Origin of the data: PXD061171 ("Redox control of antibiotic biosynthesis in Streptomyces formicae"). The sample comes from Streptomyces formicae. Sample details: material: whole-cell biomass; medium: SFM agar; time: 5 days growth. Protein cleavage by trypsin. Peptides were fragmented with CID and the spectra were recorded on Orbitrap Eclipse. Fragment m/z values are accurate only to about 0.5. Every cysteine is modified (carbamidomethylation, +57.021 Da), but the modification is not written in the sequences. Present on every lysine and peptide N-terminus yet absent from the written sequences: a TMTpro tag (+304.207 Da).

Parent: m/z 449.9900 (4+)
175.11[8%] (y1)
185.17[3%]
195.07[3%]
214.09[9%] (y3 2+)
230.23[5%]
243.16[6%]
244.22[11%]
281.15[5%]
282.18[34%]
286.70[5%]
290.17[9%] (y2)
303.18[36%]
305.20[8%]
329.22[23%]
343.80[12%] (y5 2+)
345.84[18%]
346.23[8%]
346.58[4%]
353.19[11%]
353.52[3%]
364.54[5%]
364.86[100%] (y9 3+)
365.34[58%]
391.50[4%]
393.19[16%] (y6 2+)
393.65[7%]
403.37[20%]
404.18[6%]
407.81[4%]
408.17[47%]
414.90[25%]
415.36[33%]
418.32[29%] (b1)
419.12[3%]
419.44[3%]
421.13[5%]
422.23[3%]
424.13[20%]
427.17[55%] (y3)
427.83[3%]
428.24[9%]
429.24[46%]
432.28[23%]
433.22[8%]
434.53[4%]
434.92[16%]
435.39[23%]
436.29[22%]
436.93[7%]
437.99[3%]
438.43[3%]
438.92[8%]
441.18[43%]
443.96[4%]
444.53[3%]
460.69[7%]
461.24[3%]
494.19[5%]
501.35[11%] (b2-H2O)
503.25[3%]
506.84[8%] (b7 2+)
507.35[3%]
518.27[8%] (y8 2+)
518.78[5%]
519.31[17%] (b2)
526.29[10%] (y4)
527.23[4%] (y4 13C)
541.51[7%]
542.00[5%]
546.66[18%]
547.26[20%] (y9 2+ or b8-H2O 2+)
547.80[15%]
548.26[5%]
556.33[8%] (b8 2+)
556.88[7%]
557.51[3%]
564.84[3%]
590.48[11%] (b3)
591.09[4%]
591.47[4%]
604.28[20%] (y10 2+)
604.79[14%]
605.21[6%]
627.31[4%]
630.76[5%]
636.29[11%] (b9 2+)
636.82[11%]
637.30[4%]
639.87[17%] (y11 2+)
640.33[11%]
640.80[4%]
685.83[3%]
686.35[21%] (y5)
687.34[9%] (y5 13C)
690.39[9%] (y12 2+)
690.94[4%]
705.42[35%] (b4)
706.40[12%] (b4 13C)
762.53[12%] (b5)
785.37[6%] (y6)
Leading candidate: LTADGHLVCVHDR - secure
Calculated mass: 1795.9324 Da
Precursor mass error: -0.8 ppm
Intensity explained: 37%
Bonds covered: 11 of 12
Neutral mass: 1795.931 Da
Order not shown by the fragments: H6-L7